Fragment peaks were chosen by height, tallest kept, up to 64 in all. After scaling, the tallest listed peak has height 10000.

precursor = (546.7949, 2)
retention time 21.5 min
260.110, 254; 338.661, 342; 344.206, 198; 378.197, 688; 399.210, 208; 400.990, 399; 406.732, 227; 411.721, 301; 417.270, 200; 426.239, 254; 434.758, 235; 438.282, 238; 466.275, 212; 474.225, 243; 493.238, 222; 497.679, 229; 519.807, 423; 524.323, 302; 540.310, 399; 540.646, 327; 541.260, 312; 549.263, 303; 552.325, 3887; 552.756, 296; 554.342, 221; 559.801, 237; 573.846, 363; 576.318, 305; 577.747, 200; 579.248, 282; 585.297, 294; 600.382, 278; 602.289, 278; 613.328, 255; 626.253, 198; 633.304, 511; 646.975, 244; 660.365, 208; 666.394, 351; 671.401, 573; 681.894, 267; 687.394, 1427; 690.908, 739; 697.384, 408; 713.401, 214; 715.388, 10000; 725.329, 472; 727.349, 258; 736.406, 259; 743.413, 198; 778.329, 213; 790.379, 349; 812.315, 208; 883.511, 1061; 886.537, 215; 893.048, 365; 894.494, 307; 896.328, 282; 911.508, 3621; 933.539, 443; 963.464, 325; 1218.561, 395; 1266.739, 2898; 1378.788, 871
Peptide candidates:
#1 RPALNYPVY [very strong]
Theoretical neutral mass: 1091.5764 Da; Mass error: -1.0 ppm; Matched intensity: 51%; Neutral mass: 1091.575 Da; Residues whose order the peaks leave open: R1-L4, P7-V8
Peaks accounted for: y4 at 541.260; b4 at 438.282; b5 +N at 552.325; b6 +Y at 715.388; b8 +PV at 911.508; b6-H2O at 697.384; a6 at 687.394; a8 at 883.511

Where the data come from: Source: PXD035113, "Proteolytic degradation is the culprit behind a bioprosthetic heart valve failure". Sampled organism(s): Homo sapiens. Proteins were proteolysed with trypsin. Run on maXis.